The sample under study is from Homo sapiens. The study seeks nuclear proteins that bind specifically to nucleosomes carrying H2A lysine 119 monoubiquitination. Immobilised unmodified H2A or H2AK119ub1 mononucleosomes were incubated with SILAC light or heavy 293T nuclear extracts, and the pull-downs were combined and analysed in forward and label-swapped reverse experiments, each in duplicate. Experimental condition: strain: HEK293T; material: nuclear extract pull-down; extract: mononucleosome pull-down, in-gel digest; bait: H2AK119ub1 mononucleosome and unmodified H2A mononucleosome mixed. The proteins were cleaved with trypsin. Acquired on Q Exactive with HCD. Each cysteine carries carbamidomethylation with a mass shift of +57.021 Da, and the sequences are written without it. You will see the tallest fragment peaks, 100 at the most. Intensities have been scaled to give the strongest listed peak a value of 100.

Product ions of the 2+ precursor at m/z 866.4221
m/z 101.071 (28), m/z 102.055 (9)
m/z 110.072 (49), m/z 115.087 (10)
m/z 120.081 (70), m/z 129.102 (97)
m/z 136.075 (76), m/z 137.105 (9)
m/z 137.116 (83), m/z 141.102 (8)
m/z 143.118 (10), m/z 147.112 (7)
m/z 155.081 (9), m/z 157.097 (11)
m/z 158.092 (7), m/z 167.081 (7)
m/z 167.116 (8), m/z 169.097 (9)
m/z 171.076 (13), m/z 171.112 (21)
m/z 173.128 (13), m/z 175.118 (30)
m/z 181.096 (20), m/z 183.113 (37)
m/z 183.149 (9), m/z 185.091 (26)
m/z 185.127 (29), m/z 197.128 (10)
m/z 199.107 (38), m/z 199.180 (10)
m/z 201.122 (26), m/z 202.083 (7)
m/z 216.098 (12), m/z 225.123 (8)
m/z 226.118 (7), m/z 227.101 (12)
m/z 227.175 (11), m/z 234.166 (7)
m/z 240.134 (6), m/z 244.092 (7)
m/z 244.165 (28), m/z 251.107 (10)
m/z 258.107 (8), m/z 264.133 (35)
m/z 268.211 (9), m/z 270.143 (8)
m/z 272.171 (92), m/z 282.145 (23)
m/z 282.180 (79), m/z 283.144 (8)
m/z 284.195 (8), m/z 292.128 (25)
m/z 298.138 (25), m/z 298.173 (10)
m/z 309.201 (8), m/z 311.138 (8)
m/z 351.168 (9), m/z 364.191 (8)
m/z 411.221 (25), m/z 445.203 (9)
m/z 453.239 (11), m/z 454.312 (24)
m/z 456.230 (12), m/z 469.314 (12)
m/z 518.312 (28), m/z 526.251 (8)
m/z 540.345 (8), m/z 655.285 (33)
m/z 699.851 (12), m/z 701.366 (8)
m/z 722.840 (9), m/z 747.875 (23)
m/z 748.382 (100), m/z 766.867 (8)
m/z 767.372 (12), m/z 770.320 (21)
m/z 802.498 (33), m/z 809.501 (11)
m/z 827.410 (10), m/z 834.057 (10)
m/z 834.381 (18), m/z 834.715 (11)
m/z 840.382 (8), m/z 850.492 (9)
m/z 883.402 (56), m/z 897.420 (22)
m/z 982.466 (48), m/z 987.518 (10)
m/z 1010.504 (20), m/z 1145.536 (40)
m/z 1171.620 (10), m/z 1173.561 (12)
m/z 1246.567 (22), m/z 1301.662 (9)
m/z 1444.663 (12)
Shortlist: {"VTSPTTYVLDEDEPR[Label:13C(6)15N(4)]": 0.99}
Calculated mass: 1730.8238 Da; Precursor error: +3.4 ppm; Matched intensity: 28%; From protein: Cytosolic carboxypeptidase 1 (AGTPBP1, Q9UPW5); Taxon: Homo sapiens; Residues whose order the peaks leave open: V1-T2, P4-T5
Identified fragments:
282.180	y2
136.075	imm Y
883.402	y7
982.466	y8
1145.536	y9
183.113	b2-H2O
655.285	y5
185.127	y1
201.122	b2
411.221	y3
1246.567	y10
770.320	y6
173.128	a2
1444.663	y12
722.840	y12(2+)
102.055	imm E
270.143	b3-H2O
526.251	y4
167.116	y1-H2O